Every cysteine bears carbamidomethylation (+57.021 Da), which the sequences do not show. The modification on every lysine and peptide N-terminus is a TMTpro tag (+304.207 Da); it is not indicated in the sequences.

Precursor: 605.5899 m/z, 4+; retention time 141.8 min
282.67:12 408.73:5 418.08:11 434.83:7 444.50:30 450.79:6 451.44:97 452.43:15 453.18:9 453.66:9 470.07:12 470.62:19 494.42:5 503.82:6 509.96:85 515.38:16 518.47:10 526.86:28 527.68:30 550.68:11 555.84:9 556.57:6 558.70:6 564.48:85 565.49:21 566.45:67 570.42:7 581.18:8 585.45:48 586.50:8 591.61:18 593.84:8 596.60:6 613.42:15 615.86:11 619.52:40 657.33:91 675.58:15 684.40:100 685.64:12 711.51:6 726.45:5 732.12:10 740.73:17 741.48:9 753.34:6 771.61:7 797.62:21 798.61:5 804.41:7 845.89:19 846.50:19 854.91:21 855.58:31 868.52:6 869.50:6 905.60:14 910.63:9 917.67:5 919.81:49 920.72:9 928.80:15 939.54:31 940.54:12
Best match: LYGDDALENALQTFIK [very strong, 99%]
Formula: C98[13C]14H177N21[15N]4O33 | Monoisotopic mass: 2418.3292 Da | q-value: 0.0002 | Species: Mus musculus
Identified fragments:
* 451.44 = y1
* 564.48 = y2
* 919.81 = b14-H2O++ or y14++
* 939.54 = b6
* 527.68 = y6++
* 854.91 = b13++
* 565.49 = y2 isotope
* 591.61 = b8++
* 740.73 = b11++
* 928.80 = b14++
* 452.43 = y1 isotope
* 804.41 = b12++
* 753.34 = b4
* 711.51 = y3
* 868.52 = b5

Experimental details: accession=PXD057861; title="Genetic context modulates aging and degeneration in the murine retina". Sample source (organism): Mus musculus. Recorded for this sample: material: retina; mixed conditions: nine mouse strains at 4, 12 and 18 months, both sexes, plus pooled carrier channel. The enzyme used for digestion was trypsin. Fragmentation by CID; spectra measured on Orbitrap Eclipse. Fragments were measured at unit resolution, so match them within 0.5 m/z.